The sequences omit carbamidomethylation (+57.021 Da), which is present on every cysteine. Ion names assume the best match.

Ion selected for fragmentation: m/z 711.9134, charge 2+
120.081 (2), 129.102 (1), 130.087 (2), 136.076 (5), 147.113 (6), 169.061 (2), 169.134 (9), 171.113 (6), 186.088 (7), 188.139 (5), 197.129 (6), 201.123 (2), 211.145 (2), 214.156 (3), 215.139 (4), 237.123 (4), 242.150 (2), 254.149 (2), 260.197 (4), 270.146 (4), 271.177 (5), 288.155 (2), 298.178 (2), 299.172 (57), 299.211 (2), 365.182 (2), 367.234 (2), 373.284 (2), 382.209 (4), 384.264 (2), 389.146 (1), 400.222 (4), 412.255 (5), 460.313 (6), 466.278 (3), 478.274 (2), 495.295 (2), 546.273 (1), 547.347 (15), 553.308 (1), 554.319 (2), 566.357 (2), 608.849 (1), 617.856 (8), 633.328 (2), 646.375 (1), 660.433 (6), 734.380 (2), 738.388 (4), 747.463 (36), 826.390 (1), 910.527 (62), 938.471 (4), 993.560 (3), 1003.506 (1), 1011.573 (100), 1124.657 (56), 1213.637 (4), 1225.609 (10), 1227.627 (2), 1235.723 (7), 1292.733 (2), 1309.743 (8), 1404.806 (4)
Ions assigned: {"129.102": "y(1)-18", "130.087": "y(1)-17", "136.076": "Y immonium", "147.113": "y(1)", "171.113": "b(2)", "186.088": "internal-GQ", "197.129": "internal-LT-18", "201.123": "internal-SI", "214.156": "internal-QL-28", "215.139": "internal-LT", "242.150": "internal-QL", "260.197": "y(2)", "270.146": "internal-SIS-18", "271.177": "a(3)", "288.155": "internal-SIS", "299.172": "b(3)", "373.284": "y(3)", "384.264": "a(4)", "400.222": "internal-GQLT", "412.255": "b(4)", "460.313": "y(4)", "495.295": "b(5)-18", "547.347": "y(5)", "554.319": "y(10)-17(2+)", "617.856": "y(11)-18(2+)", "660.433": "y(6)", "747.463": "y(7)", "910.527": "y(8)", "993.560": "y(9)-18", "1011.573": "y(9)", "1124.657": "y(10)", "1309.743": "y(12)"}
Suggested sequence: LGQLTYSISSLLK
Estimated confidence: very high, 99%
Other candidates: -
PTMs: none; Monoisotopic mass: 1421.8130 Da; Mass error: -0.5 ppm; Explained intensity: 82%; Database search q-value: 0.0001; Neutral mass: 1421.812 Da; Residues the ladder does not order: none

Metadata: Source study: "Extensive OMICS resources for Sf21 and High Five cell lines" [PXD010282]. The study covers Spodoptera frugiperda and Trichoplusia ni. Sample details: strain: High Five; material: cells; extract: tryptic peptides, high pH reversed-phase prefractionated; method: MaxQuant Andromeda peak list, HCD FTMS. Proteins were subjected to digestion with trypsin. These are deconvoluted peaks, so an ion of higher charge, the precursor included, can appear at its 1+ m/z.